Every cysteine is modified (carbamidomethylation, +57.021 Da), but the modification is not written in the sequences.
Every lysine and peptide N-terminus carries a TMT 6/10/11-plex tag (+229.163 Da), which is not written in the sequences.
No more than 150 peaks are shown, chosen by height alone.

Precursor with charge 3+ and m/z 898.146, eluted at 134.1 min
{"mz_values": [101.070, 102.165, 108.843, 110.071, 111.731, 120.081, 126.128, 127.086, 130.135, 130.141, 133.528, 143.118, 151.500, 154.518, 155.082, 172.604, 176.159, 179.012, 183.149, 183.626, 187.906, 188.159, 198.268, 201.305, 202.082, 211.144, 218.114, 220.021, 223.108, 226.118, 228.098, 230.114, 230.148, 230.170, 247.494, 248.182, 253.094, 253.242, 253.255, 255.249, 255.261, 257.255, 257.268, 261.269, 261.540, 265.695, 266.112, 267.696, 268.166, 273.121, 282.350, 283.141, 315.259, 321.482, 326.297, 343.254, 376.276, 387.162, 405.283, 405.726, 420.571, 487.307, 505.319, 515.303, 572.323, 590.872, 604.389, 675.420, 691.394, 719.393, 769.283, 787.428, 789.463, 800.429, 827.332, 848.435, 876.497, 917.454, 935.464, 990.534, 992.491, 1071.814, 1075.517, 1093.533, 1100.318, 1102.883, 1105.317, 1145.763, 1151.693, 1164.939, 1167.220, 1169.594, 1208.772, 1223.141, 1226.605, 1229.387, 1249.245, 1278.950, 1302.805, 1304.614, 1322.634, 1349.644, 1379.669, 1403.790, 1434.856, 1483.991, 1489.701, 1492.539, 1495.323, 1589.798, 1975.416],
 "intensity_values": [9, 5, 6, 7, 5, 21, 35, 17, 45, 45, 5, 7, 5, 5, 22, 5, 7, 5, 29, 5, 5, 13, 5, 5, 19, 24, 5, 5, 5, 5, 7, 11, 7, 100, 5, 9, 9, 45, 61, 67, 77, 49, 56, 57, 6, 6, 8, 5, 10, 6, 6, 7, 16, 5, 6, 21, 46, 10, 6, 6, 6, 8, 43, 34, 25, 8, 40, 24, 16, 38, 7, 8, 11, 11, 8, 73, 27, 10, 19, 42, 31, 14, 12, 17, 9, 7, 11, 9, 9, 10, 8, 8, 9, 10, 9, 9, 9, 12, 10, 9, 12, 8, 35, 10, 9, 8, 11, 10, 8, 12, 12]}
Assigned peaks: Imm-Q at 101.070, Imm-F at 120.081, reporter at 126.128, reporter at 130.135, reporter at 130.141, whole tag at 230.170, int GPL at 268.166, int SNA at 273.121, int QGP at 283.141, a1 at 315.259, b1 at 343.254, y1 at 376.276, int NSNA at 387.162, a3 at 487.307, y2 at 505.319, b3 at 515.303, b4 at 572.323, y3 at 604.389, y4 at 675.420, a5 at 691.394, b5 at 719.393, y5 at 789.463, b6 at 848.435, y6 at 876.497, b7-H2O at 917.454, b7 at 935.464, y7 at 990.534, b8 at 992.491, b9-H2O at 1075.517, b9 at 1093.533, b11-H2O at 1304.614, b11 at 1322.634, b12 at 1379.669, b14 at 1589.798
Peptide: IGDGFESGTTQGPLINSNAVEK - 99%
Modified residues: only the fixed ones
Molecular formula: C111[13C]8H192N28[15N]2O40
Backbone bonds with an ion: 18 of 21
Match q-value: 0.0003
Protein match: Succinate-semialdehyde dehydrogenase (MGAL_10B030456, A0A8B6FPV6)
Residues: 354-375

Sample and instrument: The sample is from Mytilus galloprovincialis. Experimental condition: material: oocytes; multiplexed conditions: seawater control, DMSO 1.5 M, ethylene glycol 1.5 M, each cryoprotectant with flash freezing or monitored slow freezing; fraction: 4. Digestion protease: trypsin. These spectra were measured on LTQ Orbitrap Elite.